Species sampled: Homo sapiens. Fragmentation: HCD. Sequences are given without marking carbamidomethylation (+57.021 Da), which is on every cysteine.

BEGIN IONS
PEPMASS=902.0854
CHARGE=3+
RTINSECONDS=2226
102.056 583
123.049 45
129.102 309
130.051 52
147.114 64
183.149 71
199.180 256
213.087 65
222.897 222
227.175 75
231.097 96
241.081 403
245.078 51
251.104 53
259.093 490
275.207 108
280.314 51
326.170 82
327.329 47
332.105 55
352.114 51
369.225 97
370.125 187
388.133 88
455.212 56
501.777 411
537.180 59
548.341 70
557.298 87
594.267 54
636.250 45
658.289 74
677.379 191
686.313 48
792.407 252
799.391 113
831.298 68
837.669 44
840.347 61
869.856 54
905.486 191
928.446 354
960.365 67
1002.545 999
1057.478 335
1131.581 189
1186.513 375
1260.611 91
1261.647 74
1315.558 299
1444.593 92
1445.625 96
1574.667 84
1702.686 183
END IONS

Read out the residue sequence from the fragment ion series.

In neutral form, the 3+ precursor at m/z 902.0854 has a mass of 2703.234 Da.

From a start of water plus a proton (19.018), the y ions read from the C-terminal end:
y1 147.114: +128.096 = K
y2 275.207: +128.093 = K
y 548.341: +273.134 = a gap that could be C(+57.02) + L/I
y 677.379: +129.038 = E
y 792.407: +115.028 = D
y 905.486: +113.079 = L/I
y 1002.545: +97.059 = P
y 1131.581: +129.036 = E
y 1260.611: +129.030 = E
Mass difference, last y ion to MH+: 1443.63 = a stretch that the mass alone does not identify

b series | from N-terminus | start H+ (1.007):
b2 227.175: +226.168 = tentatively L/I + L/I
b 799.391: +572.216 = a stretch that the mass alone does not identify
b 928.446: +129.055 = E
b 1057.478: +129.032 = E
b 1186.513: +129.035 = E
b 1315.558: +129.045 = E
b 1444.593: +129.035 = E
b 1702.686: +258.093 = tentatively E + E

Sequence with mass gaps: (226.168 Da)(572.216 Da)EEEEEEEPLDE(273.134 Da)KK. I and L are not distinguished.

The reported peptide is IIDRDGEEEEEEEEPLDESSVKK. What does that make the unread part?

II weighs 226.168, for the gap of 226.168.
DRDGE weighs 572.219, for the gap of 572.216.
SSV weighs 273.132, for the gap of 273.134.
The peptide's calculated mass is 2703.225 Da.

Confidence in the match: 0.99
What each peak is:
1002.55,y9
102.06,imm E
259.09,EE internal
501.78,y9^2+
241.08,EE-H2O internal
1186.51,b10
928.45,b8
1057.48,b9
129.10,y1-H2O
1315.56,b11
199.18,a2
792.41,y7
905.49,y8
677.38,y6
1131.58,y10
370.13,EEE-H2O internal
1702.69,b14
799.39,b7
275.21,y2
231.10,EE-CO internal
1444.59,b12
1260.61,y11
388.13,EEE internal
557.30,y10-H2O^2+
326.17,PLD internal
227.18,b2
658.29,b11^2+
548.34,y5
147.11,y1
455.21,EPLD internal
332.11,DES internal
245.08,DE internal